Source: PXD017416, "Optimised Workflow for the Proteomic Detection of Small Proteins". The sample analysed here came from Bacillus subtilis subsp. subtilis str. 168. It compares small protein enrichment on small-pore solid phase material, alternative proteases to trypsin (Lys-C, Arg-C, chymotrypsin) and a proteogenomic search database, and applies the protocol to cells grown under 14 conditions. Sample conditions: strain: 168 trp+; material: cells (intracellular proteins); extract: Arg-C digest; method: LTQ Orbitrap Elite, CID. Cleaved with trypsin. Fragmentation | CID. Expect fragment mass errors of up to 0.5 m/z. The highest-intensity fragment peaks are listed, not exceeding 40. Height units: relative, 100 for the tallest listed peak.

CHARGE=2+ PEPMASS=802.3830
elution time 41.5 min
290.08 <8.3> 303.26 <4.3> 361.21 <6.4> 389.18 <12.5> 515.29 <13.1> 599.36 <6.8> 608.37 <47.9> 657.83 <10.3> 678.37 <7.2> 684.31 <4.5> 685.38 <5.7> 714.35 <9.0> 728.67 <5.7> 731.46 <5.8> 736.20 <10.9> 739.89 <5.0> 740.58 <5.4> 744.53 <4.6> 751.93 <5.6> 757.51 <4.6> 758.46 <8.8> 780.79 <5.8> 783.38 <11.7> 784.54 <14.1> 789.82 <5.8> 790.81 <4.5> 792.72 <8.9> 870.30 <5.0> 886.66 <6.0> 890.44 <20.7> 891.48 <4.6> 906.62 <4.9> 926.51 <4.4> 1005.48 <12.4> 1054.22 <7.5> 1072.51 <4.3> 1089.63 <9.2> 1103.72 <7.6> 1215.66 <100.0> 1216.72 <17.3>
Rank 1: AAFVPIDPDYPDQR (very strong)
Theoretical neutral mass: 1602.7678 Da | Precursor error: -10.2 ppm | Cleavages seen: 8 of 13 | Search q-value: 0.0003 | Residues the ladder does not order: P5-I6, P8-D9, P11-D12, Q13-R14
Assignments: 1215.66 = y10 | 608.37 = y10²⁺ | 890.44 = y7 | 1216.72 = y10 isotope | 515.29 = y4 | 389.18 = b4 | 1005.48 = y8 | 783.38 = a8 | 657.83 = y11²⁺ | 1089.63 = b10 | 714.35 = b7 | 290.08 = b3 | 678.37 = y5 | 599.36 = b6 | 361.21 = a4 | 731.46 = y12²⁺ | 891.48 = y7 isotope | 926.51 = b9 | 1072.51 = b10-NH3 | 303.26 = y2